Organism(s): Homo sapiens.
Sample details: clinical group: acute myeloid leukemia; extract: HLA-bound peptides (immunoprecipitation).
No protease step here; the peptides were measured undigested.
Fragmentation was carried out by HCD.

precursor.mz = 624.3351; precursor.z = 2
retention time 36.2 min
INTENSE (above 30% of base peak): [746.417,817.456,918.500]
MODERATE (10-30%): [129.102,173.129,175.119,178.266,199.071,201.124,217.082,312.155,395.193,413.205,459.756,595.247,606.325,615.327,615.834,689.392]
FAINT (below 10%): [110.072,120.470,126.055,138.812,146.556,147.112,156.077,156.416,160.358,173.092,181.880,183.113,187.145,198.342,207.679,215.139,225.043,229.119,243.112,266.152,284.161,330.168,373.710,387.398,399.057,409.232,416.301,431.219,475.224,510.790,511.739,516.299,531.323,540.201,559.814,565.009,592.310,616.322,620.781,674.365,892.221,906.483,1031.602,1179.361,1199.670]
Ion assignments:
173.092	internal-TA
173.129	internal-SL-CO
175.119	y1
183.113	internal-SL-H2O
187.145	internal-LT-CO
199.071	b2-H2O
201.124	internal-SL
215.139	internal-LT
217.082	b2
229.119	internal-DL
312.155	b3-H2O
330.168	b3
373.710	y7++
409.232	y8++
413.205	b4-H2O
416.301	y3
431.219	b4
459.756	y9++
516.299	y10++
531.323	y4
559.814	y11++
615.327	prec-H2O++
689.392	y6
746.417	y7
817.456	y8
918.500	y9
1031.602	y10
Interpretation: ESLTAGGTDLKR
Match confidence: 99%
PTMs: none
Explained intensity: 67%
Backbone bonds with an ion: 9 of 11
Taxon: Homo sapiens
Measured neutral mass: 1246.656 Da
Stretches of unproven order: G7-T8, L10-K11